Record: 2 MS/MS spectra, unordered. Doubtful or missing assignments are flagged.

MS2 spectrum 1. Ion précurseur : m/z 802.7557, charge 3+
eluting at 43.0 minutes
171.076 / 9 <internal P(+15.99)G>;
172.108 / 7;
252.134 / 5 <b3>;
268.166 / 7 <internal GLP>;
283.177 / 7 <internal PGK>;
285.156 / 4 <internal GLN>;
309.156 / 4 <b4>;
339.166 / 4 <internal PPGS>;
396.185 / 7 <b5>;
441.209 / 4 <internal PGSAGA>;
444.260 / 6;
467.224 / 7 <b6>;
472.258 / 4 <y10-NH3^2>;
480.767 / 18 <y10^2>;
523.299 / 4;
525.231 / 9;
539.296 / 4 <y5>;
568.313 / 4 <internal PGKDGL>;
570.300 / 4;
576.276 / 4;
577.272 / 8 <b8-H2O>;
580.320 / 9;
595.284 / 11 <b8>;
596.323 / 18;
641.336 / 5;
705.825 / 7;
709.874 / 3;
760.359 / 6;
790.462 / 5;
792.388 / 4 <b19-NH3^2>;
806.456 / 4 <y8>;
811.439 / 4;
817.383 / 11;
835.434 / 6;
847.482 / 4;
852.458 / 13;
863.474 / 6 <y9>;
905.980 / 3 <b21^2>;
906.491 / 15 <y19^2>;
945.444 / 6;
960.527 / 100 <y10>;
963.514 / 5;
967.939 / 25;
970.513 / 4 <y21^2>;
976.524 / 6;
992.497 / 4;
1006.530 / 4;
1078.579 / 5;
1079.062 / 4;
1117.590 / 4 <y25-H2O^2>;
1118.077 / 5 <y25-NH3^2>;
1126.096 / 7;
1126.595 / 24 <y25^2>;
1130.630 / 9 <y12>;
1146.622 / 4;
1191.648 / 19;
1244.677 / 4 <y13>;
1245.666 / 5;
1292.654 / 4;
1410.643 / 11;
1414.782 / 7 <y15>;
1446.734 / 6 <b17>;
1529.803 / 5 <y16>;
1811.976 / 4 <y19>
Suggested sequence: GPPGSAGAPGKDGLNGLPGPIGPP(+15.99)GPR
Confidence: toss-up
Not ruled out: GPPGSAGAPGKDGLNGLP(+15.99)GPIGPPGPR, long shot; GPPGSAGAPGKDGLNGLPGP(+15.99)IGPPGPR, long shot
Localization is not certain.

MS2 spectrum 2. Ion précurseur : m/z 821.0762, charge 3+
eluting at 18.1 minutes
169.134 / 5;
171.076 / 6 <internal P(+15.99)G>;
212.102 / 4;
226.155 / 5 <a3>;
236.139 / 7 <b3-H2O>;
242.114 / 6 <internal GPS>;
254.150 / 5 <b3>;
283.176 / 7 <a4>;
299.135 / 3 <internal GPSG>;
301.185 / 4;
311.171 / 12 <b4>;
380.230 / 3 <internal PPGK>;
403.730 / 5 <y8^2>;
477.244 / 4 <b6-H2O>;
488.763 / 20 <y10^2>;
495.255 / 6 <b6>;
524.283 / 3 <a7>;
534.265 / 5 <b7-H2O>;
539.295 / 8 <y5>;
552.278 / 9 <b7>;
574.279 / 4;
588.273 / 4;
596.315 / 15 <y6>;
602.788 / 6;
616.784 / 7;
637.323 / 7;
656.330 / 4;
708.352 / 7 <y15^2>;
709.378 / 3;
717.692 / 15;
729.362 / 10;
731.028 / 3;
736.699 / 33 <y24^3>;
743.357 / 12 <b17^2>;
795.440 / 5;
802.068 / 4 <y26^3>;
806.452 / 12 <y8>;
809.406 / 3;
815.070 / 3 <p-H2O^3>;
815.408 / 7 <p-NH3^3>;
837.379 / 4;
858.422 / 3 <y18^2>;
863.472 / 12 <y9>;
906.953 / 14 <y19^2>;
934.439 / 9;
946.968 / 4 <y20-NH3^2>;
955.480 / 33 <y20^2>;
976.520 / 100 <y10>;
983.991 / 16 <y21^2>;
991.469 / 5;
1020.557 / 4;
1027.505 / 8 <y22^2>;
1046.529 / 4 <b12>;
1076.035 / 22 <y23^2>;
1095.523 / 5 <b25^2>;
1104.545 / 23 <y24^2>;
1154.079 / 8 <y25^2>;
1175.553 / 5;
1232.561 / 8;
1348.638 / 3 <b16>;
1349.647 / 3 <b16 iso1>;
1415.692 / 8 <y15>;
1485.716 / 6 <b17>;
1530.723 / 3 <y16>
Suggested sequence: GPVGPSGPPGKDGTSGHP(+15.99)GPIGPP(+15.99)GPR
Confidence: likely
Not ruled out: none found

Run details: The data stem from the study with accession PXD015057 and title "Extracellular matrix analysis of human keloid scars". The sample was sourced from Homo sapiens. Enzyme used for proteolysis: trypsin. Instrument used: Q Exactive.